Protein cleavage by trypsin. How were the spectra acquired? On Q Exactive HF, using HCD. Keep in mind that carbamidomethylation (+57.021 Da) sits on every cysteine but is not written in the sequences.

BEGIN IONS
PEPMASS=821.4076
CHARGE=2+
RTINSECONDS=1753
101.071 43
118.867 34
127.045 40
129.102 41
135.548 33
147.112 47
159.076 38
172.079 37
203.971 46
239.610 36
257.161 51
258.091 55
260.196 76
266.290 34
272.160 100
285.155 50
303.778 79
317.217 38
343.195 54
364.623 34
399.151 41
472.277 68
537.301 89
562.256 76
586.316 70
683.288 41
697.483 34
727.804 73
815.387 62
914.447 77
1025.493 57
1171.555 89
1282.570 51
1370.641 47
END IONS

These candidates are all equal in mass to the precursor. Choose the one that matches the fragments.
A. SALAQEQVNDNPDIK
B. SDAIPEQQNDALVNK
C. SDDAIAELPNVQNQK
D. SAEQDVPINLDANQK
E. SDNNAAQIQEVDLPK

A

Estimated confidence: secure
Marked peaks: y1+ 147.112, y2+ 260.196, y4+ 472.277, y5+ 586.316, y7+ 815.387, y8+ 914.447, y10+ 1171.555, y12+ 1370.641, b2+ 159.076, b3+ 272.160, b4+ 343.195, y1-H2O+ 129.102, y9-NH3+ 1025.493, y11-NH3+ 1282.570, immonium Q 101.071